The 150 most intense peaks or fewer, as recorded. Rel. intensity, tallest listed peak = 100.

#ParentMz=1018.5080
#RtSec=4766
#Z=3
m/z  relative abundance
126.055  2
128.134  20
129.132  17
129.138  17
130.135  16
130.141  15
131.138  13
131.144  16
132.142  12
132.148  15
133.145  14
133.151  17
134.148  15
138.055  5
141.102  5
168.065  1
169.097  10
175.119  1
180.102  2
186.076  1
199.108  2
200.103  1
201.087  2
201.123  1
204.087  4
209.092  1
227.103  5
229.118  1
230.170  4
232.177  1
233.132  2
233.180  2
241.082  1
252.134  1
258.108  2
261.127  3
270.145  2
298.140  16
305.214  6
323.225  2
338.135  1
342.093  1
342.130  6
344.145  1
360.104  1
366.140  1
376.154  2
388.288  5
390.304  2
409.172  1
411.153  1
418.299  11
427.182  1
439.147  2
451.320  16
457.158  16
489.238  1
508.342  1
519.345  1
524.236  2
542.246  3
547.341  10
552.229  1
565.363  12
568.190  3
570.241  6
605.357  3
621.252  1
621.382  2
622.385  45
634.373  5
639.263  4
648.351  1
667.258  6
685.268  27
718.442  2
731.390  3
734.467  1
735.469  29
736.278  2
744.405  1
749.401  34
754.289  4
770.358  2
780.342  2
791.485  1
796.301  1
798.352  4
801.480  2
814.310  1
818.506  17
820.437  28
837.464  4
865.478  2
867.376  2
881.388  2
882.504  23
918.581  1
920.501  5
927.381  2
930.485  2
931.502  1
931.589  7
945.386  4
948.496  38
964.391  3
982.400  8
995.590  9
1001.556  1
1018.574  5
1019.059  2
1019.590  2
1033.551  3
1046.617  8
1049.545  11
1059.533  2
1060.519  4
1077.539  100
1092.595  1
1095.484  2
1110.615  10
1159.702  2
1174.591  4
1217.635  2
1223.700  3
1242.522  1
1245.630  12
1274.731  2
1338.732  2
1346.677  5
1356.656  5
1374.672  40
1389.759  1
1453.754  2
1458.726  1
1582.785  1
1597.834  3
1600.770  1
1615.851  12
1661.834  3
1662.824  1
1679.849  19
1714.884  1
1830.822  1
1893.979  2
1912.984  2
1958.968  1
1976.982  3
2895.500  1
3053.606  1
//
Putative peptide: [+304.2071]-IESDAQEPAEPEDDLDIM[+15.9949]LGNK[+304.2071]
Probability: 99%
Alternative assignments: n/a
PTMs: a TMTpro tag on the N-terminus, oxidation on M18 and a TMTpro tag on K22; Theoretical neutral mass: 3052.5044 Da; Mass error: -0.7 ppm; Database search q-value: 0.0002; Protein match: Eukaryotic translation initiation factor 2 subunit 2 (Eif2s2, A6KI11); Protein positions: 103-124; Observed mass: 3052.502 Da; Residues the ladder does not order: none
Peak annotations:
451.320	y1
565.363	y2
622.385	y3
735.469	y4
882.504	y5
995.590	y6
1110.615	y7
1223.700	y8
1338.732	y9
1453.754	y10
1582.785	y11
1679.849	y12
1976.982	y15
418.299	b1
547.341	b2
634.373	b3
749.401	b4
820.437	b5
948.496	b6
1077.539	b7
1174.591	b8
1245.630	b9
1374.672	b10
1600.770	b12
1830.822	b14
605.357	y3-NH3
718.442	y4-NH3
818.506	y5-CH4SO
865.478	y5-NH3
931.589	y6-CH4SO
1046.617	y7-CH4SO
1159.702	y8-CH4SO
1274.731	y9-CH4SO
1389.759	y10-CH4SO
1615.851	y12-CH4SO
1661.834	y12-H2O
1912.984	y15-CH4SO
1958.968	y15-H2O
731.390	b4-H2O
930.485	b6-H2O
1059.533	b7-H2O
1060.519	b7-NH3
1356.656	b10-H2O
390.304	a1
519.345	a2
920.501	a6
1049.545	a7
1217.635	a9
1346.677	a10
141.102	int. PA-CO
169.097	int. PA
199.108	int. EP-CO
200.103	int. AQ
201.087	int. AE
201.123	int. DL-CO
209.092	int. EP-H2O
227.103	int. EP
229.118	int. DL
233.132	int. IM[+15.9949]-CO
258.108	int. QE
261.127	int. IM[+15.9949]
298.140	int. EPA
342.093	int. EDD-H2O
342.130	int. PED
344.145	int. DDL
360.104	int. EDD
376.154	int. DIM[+15.9949]
427.182	int. EPAE
457.158	int. PEDD
489.238	int. LDIM[+15.9949]
524.236	int. PAEPE
570.241	int. PEDDL
639.263	int. PAEPED
685.268	int. PEDDLD
305.214	cleaved tag
128.134	tag reporter
129.132	tag reporter
129.138	tag reporter
130.135	tag reporter
130.141	tag reporter
131.138	tag reporter
131.144	tag reporter
132.142	tag reporter
132.148	tag reporter
133.145	tag reporter
133.151	tag reporter
134.148	tag reporter
1662.824	y12-H2O iso1

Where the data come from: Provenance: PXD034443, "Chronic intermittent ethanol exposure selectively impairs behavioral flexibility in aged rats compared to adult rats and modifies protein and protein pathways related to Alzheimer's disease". Organism(s): Rattus norvegicus. Sample details: material: hippocampus; time: aged (70 weeks old at start); tmt mix: ethanol gavage and water gavage rats; fraction: 8. The digestion used trypsin. Instrument for these spectra: Q Exactive HF.